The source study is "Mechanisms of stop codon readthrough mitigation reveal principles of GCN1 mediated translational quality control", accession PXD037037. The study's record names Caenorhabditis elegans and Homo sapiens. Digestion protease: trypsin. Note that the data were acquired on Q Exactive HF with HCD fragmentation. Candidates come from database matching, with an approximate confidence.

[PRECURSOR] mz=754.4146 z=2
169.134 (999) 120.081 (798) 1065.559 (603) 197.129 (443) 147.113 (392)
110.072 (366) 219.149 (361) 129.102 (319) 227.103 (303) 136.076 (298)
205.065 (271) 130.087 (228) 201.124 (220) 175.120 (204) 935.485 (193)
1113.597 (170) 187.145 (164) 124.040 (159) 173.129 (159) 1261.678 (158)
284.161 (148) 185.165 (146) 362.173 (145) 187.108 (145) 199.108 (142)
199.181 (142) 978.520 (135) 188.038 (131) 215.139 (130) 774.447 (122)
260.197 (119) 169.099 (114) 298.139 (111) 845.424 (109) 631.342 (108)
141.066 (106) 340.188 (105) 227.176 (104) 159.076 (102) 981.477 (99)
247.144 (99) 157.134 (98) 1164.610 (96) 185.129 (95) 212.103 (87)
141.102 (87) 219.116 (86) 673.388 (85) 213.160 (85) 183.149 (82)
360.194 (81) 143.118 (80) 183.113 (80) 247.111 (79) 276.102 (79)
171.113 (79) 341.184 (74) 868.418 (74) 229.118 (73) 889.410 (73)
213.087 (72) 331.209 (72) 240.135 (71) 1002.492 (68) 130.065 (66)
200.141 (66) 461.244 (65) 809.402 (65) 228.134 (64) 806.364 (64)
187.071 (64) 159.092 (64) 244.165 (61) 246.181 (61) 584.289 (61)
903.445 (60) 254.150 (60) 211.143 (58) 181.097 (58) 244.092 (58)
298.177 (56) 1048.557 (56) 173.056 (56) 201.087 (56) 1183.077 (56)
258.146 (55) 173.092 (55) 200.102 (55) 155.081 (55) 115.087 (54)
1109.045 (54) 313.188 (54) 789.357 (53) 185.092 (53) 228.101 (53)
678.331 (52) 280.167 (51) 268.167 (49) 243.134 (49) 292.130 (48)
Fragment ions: 120.081 immonium F | 129.102 y1-H2O | 130.087 y1-NH3 | 147.113 y1 | 219.149 a2 | 247.144 b2 | 260.197 y2 | 284.161 internal PVS | 292.130 internal SGF | 341.184 internal PVSG | 631.342 y12²⁺ | 673.388 y6 | 978.520 y9 | 1065.559 y10 | 1164.610 y11 | 1261.678 y12
Call: FVPVSGFTGENLIK - 0.99
PTMs: none; Monoisotopic mass: 1506.8082 Da; Precursor error: +4.3 ppm; Bonds covered: 7 of 13; Species: Caenorhabditis elegans; Precursor neutral mass: 1506.815 Da; Stretches of unproven order: F1-V2, G6-T8, G9-L12